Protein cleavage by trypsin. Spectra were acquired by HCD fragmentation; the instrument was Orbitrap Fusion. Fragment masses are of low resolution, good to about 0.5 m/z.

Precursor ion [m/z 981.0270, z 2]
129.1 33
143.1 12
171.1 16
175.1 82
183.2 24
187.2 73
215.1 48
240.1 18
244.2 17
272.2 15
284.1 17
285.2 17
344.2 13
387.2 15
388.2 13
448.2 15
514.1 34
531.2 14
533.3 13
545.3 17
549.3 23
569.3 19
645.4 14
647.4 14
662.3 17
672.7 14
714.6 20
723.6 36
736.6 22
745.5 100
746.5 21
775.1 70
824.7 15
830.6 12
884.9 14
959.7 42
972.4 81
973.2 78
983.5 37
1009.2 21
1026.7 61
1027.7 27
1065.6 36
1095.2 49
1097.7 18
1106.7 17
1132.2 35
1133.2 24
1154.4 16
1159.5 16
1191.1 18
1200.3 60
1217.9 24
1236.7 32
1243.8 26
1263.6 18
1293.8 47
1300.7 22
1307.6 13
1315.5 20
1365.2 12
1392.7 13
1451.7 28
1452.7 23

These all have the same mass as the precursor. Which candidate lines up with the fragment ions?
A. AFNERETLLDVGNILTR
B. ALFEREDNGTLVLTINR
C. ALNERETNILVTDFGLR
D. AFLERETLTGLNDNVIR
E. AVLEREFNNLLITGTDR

Answer: E
Matches among the b and y ions: 2 for A, 4 for B, 2 for C, 5 for D and 11 for E.

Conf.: secure, 99%
Peak assignments: y1 = 175.1, y4 = 448.2, y5 = 549.3, y6 = 662.3, y11 = 1263.6, y12 = 1392.7, y13^2 = 775.1, b2 = 171.1, b3 = 284.1, b5 = 569.3, b8 = 959.7, y2-H2O = 272.2, y5-H2O = 531.2, y6-NH3 = 645.4, a2 = 143.1, parent-H2O^2 = 972.4